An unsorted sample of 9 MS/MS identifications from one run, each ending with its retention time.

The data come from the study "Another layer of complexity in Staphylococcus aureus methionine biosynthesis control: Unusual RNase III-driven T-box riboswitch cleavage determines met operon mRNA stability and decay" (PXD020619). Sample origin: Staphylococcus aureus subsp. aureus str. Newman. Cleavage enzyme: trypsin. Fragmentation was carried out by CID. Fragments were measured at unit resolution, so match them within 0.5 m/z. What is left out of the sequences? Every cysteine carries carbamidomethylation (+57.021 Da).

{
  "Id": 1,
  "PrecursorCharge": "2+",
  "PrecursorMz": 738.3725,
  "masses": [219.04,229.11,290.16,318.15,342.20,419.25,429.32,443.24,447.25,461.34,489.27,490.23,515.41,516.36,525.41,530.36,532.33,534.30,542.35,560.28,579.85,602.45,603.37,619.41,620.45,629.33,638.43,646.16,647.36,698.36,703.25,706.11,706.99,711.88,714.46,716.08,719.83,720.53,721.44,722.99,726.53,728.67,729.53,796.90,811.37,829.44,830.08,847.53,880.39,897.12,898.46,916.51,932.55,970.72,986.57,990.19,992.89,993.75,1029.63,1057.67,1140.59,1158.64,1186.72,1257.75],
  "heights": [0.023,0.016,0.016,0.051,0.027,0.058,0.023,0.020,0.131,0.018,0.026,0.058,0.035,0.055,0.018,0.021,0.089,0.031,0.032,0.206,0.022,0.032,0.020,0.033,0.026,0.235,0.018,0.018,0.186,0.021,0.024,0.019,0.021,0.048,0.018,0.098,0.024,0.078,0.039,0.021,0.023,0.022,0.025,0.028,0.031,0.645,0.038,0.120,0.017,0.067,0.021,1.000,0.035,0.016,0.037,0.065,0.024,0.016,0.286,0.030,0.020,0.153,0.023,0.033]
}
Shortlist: {"AFVEISPELAEDR": "99%"}
Annotated peaks:
b2	219.04
b3	318.15
b4-H2O	429.32
b4	447.25
y4	490.23
y9 2+	515.41
a5	532.33
b5-H2O	542.35
b5	560.28
y10 2+	579.85
y5	603.37
a6	619.41
b6-H2O or y11 2+	629.33
b6	647.36
b7-H2O	726.53
parent-H2O 2+	729.53
y7-H2O	811.37
y7	829.44
y8-H2O	898.46
y8	916.51
b9	986.57
y9	1029.63
b10	1057.67
y10-H2O	1140.59
y10	1158.64
b11	1186.72
y11	1257.75
RT (min): 94.4

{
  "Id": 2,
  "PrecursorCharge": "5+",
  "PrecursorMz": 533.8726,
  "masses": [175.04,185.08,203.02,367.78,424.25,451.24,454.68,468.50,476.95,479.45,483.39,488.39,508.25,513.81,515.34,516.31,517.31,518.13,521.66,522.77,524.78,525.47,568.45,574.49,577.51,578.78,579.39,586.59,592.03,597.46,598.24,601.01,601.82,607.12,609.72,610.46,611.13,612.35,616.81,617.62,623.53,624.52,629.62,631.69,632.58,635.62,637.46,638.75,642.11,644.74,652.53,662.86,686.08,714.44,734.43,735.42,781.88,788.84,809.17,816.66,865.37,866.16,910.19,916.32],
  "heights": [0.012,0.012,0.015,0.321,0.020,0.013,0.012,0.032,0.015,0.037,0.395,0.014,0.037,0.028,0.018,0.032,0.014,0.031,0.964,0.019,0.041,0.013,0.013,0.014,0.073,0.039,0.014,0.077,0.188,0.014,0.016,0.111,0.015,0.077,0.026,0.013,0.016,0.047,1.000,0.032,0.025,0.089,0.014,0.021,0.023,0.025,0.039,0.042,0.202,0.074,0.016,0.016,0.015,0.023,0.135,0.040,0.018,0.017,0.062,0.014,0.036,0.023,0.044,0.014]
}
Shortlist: {"TTVANFKDILDGKYDHIPEDAFR": "99%"}
Annotated peaks:
y6 2+	367.78
y7 2+	424.25
y12 3+	483.39
y4	508.25
y13 3+	521.66
b11-H2O 2+	601.01
y5	637.46
y6	734.43
y6 iso1	735.42
b16 2+	910.19
RT (min): 116.1

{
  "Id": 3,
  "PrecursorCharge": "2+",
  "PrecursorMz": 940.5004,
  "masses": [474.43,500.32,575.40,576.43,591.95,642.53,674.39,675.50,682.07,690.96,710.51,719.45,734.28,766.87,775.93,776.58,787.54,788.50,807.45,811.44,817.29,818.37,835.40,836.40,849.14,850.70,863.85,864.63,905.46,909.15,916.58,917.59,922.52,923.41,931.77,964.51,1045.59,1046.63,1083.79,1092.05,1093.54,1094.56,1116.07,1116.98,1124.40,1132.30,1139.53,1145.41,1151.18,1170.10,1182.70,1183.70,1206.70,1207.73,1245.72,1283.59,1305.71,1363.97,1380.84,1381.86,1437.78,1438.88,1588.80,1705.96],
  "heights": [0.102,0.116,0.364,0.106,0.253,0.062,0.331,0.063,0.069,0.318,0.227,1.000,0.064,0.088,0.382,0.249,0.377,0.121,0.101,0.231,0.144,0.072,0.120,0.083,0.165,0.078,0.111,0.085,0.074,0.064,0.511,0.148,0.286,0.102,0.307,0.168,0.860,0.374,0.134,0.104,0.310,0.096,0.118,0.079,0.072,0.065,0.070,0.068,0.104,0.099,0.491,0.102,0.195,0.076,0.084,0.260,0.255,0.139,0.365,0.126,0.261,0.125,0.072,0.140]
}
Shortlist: {"[Gln->pyro-Glu]-QFALGPTHEELVTSIVR": "99%"}
Annotated peaks:
y4	474.43
b5	500.32
y5	575.40
y5 iso1	576.43
y10 2+	591.95
y11 2+	642.53
y6	674.39
y6 iso1	675.50
y12-H2O 2+	682.07
y12 2+	690.96
y13-H2O 2+	710.51
y13 2+	719.45
y14 2+	775.93
y7	787.54
y7 iso1	788.50
a8	807.45
y15 2+	811.44
b8	835.40
b8 iso1	836.40
y8	916.58
y8 iso1	917.59
parent-H2O 2+	931.77
b9	964.51
y9	1045.59
y9 iso1	1046.63
b10	1093.54
b10 iso1	1094.56
y10	1182.70
y10 iso1	1183.70
b11	1206.70
b11 iso1	1207.73
y11	1283.59
b12	1305.71
y12	1380.84
y12 iso1	1381.86
y13	1437.78
y13 iso1	1438.88
b15-H2O	1588.80
b16	1705.96
RT (min): 117.5

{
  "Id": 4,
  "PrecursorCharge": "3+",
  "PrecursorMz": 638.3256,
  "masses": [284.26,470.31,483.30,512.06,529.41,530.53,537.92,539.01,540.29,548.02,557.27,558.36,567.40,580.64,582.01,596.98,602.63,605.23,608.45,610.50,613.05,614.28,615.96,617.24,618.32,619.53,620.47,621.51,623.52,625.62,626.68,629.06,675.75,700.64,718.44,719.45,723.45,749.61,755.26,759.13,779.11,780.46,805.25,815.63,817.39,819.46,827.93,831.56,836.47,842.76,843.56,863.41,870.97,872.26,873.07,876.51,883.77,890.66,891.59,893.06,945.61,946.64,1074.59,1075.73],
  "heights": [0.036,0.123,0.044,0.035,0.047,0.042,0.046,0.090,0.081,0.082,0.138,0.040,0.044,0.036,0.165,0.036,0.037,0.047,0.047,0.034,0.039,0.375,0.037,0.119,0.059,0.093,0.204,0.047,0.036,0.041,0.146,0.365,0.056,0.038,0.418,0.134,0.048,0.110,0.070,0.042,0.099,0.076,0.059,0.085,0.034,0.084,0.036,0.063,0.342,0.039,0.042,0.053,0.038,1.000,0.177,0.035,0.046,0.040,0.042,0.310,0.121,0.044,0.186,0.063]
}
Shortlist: {"KIDTFVDENKDFNVTK": "98%"}
Annotated peaks:
y8 2+	483.30
y9-H2O 2+	539.01
y9 2+	548.02
y5	608.45
y6	723.45
y13 2+	779.11
b7	819.46
y14 2+	836.47
y15 2+	893.06
RT (min): 69.1

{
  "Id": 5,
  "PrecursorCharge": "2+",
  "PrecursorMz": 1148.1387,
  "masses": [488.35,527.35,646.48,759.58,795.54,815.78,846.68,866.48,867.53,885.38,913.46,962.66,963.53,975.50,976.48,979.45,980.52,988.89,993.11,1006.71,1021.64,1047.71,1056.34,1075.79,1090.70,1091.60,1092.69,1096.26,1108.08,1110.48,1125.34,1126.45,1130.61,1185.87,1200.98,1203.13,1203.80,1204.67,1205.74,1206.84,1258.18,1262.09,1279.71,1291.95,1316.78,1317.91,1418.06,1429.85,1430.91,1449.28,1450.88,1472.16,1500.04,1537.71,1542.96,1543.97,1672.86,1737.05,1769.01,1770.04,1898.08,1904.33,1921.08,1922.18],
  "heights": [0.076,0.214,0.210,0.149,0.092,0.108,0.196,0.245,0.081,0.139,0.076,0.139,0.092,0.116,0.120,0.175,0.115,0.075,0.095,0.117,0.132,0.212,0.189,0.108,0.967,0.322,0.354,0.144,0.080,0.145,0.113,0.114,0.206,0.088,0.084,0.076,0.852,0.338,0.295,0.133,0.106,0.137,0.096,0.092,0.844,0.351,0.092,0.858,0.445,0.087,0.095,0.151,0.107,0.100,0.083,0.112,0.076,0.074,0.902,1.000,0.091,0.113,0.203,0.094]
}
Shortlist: {"AIVNEPEILLLDESLSALDLK": "99%"}
Annotated peaks:
y4	488.35
b5	527.35
y6	646.48
y7	759.58
y8	846.68
b8	866.48
b8 iso1	867.53
b9-NH3	962.66
b9-NH3 iso1	963.53
y9	975.50
b9	979.45
b9 iso1	980.52
y18 2+	1006.71
y19 2+	1056.34
y10	1090.70
y10 iso1	1091.60
b10	1092.69
y11	1203.80
y11 iso1	1204.67
y12	1316.78
y12 iso1	1317.91
y13	1429.85
y13 iso1	1430.91
y14	1542.96
b16	1737.05
y16	1769.01
y16 iso1	1770.04
y17	1898.08
b18	1921.08
b18 iso1	1922.18
RT (min): 146.4

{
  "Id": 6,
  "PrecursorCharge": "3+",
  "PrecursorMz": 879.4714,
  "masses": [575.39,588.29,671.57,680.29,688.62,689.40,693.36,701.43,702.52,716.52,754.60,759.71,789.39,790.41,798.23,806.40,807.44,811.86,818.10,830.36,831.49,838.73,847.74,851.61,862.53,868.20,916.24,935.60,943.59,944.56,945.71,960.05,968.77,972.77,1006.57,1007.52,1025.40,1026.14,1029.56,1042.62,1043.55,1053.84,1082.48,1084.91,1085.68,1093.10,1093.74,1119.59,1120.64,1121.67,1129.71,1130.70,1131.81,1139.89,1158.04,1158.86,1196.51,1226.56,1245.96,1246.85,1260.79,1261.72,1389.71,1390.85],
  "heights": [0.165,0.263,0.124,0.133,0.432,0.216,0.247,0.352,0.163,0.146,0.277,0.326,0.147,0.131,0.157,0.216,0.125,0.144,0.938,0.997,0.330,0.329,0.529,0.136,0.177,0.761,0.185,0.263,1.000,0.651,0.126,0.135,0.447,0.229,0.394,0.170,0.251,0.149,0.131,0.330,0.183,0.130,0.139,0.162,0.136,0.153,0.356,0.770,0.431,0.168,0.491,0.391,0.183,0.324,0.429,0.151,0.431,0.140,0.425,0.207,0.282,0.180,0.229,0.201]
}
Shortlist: {"ANHEQIIEAIKEMSVLELNDLVK": "99%"}
Annotated peaks:
y5	588.29
b6	693.36
y6	701.43
y6 iso1	702.52
b13 2+	754.60
y13 2+	759.71
b7	806.40
b7 iso1	807.44
y21 3+	818.10
y7	830.36
y7 iso1	831.49
b15 2+	847.74
y15 2+	851.61
y16 2+	916.24
b8	935.60
y8	943.59
y8 iso1	944.56
b17 2+	968.77
y17 2+	972.77
b9	1006.57
b9 iso1	1007.52
b18 2+	1025.40
y18 2+	1029.56
y9	1042.62
y9 iso1	1043.55
y19 2+	1093.10
b10	1119.59
b10 iso1	1120.64
y10	1129.71
y10 iso1	1130.70
b20 2+	1139.89
y20 2+	1158.04
b21 2+	1196.51
b22 2+	1245.96
y11	1260.79
y11 iso1	1261.72
y12	1389.71
y12 iso1	1390.85
RT (min): 141.7

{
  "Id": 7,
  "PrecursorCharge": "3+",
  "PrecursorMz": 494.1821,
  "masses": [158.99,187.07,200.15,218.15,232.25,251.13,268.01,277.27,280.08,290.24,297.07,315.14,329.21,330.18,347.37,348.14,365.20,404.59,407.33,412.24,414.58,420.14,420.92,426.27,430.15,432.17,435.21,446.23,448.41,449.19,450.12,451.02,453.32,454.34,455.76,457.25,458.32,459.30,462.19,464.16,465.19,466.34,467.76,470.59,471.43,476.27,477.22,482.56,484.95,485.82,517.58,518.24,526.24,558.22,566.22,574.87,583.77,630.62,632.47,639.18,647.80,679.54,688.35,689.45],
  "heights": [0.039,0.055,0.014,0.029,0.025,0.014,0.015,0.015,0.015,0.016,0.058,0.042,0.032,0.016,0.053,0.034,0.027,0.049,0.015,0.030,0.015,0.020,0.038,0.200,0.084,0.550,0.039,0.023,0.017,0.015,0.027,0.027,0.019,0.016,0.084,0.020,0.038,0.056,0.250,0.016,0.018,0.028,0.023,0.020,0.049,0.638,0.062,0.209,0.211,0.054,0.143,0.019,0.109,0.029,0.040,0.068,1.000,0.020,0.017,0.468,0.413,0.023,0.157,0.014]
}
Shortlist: {"DAQDQDNDDHGGGH": "99%"}
Annotated peaks:
a2	158.99
b2	187.07
b3-H2O	297.07
b3	315.14
y12-H2O 3+	426.27
b4	430.15
y12 3+	432.17
y5-H2O	446.23
y9 2+	462.19
y10-H2O 2+ or y10-NH3 2+	517.58
y10 2+	526.24
b5	558.22
y11 2+	583.77
y12 2+	647.80
RT (min): 15.0

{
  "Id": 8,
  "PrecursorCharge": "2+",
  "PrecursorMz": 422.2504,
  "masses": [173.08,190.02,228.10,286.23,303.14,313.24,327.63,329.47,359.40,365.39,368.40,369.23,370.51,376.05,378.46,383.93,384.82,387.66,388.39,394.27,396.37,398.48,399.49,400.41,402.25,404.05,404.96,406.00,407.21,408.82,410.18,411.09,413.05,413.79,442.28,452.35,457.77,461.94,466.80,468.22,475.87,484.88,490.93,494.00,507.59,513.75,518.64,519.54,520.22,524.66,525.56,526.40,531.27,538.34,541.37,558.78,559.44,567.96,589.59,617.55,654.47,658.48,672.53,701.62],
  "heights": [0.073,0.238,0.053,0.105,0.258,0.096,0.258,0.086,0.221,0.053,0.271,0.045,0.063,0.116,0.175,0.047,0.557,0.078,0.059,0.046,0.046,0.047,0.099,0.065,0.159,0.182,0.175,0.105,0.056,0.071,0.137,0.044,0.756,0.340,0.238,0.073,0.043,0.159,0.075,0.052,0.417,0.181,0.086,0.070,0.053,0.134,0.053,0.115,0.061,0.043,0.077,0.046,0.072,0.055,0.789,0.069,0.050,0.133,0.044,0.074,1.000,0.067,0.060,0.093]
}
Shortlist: {"KIAEVING": "99%"}
Annotated peaks:
y2-NH3	173.08
y2	190.02
y3	303.14
b3	313.24
b7 2+	384.82
y4	402.25
parent-H2O 2+	413.05
b4	442.28
y5	531.27
b5	541.37
b6	654.47
RT (min): 40.6

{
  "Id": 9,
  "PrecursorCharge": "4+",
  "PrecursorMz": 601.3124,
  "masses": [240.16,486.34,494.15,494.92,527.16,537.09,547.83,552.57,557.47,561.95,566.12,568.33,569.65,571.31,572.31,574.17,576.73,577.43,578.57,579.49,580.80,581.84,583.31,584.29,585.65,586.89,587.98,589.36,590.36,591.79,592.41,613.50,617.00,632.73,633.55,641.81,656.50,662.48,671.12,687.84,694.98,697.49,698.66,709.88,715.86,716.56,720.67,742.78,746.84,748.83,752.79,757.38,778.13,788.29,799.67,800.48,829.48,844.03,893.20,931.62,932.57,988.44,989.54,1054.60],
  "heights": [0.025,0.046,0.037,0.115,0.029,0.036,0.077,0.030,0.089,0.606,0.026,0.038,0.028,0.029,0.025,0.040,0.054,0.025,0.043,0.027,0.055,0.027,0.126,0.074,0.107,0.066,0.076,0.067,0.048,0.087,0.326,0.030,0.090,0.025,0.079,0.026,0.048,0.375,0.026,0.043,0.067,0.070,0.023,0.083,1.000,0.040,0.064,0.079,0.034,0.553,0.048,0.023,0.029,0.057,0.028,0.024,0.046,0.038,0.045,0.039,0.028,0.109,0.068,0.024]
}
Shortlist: {"GTVCSLGSHDGVGMVFGKPIAGKK": "98%"}
Annotated peaks:
b3-H2O	240.16
b12 2+	585.65
y6	613.50
y12 2+	617.00
y20 3+	662.48
y14 2+	694.98
y21-H2O 3+ or b22 3+	709.88
y21 3+	715.86
y22 3+	748.83
y18 2+	893.20
RT (min): 63.2